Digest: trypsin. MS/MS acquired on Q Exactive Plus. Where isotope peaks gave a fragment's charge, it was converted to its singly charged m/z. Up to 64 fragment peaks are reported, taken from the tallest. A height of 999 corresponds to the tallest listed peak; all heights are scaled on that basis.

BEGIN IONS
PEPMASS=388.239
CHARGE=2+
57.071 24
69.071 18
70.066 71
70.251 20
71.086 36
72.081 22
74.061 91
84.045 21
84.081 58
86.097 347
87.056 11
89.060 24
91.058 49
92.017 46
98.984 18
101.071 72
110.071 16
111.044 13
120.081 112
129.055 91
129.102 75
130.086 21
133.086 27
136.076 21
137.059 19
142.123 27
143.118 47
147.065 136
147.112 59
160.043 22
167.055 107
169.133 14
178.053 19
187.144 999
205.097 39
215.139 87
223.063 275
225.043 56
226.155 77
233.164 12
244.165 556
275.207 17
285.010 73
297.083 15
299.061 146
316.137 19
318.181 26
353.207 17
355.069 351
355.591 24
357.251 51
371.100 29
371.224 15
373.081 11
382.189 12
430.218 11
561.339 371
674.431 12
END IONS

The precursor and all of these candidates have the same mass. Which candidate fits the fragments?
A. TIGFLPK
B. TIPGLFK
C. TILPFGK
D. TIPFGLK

Choice A (TIGFLPK).

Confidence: 0.95
Ions assigned:
70.07 → P immonium
74.06 → a1
84.08 → K-NH3 immonium
86.10 → L/I immonium
120.08 → F immonium
129.10 → y1-H2O
130.09 → y1-NH3
147.11 → y1
187.14 → a2
205.10 → int(GF)
215.14 → b2
226.16 → y2-H2O
244.17 → y2
318.18 → int(IGF)
357.25 → y3
561.34 → y5
674.43 → y6